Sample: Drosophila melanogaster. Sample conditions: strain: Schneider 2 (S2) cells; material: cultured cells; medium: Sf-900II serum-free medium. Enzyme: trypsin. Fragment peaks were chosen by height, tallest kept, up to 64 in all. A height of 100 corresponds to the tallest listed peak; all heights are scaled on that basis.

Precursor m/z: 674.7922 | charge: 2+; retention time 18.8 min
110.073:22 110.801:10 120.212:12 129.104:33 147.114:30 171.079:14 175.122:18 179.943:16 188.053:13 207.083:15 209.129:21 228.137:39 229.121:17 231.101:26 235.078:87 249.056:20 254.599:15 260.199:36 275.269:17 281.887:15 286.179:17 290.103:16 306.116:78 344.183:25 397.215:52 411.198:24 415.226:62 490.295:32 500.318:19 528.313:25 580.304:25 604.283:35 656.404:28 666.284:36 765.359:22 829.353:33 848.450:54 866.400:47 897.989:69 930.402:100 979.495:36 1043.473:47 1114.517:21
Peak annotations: 147.114 = y1; 666.284 = y5; 829.353 = y6; 930.402 = y7; 1043.473 = y8; 1114.517 = y9; 235.078 = b2; 306.116 = b3; 129.104 = y1-H2O; 866.400 = y7-CH4SO; 171.079 = b2-CH4SO; 207.083 = a2; 286.179 = AIT internal
First choice: M(+15.99)SAITYM(+15.99)DQEK
ID confidence: very high, 99%
Other possibilities: none found
PTMs: oxidation on M1 and oxidation on M7
Elemental formula: C55H89N13O22S2
Intensity explained: 41%
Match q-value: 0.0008
Source protein: Serine/threonine-protein kinase polo (polo, P52304)
Residues: 527-537
Taxon: Drosophila melanogaster
Neutral mass: 1347.570 Da